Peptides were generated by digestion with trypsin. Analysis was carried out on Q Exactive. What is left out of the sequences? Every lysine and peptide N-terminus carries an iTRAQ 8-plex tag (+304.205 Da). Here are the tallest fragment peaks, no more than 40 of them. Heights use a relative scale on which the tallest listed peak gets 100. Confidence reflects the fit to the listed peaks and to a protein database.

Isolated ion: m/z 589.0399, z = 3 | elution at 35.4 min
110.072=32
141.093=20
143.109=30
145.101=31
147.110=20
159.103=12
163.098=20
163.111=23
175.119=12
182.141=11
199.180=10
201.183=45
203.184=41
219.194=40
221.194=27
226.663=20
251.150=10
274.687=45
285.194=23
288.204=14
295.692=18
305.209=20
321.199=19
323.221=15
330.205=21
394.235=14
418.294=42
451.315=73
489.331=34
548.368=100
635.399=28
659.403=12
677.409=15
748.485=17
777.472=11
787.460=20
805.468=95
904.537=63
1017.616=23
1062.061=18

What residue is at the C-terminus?
That is lysine (K).

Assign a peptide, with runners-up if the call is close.
LATSQVLLSPK
P(correct): 99%

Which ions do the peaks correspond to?
- y2, 548.37
- b5, 805.47
- y1, 451.32
- b6, 904.54
- y2^2, 274.69
- b1, 418.29
- b2, 489.33
- y3, 635.40
- b7, 1017.62
- tag ion, 305.21
- b5-H2O, 787.46
- y4, 748.49
- b4, 677.41
- b4-H2O, 659.40
- a5, 777.47

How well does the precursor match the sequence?
The expected m/z is 589.0396, making the error +0.5 ppm.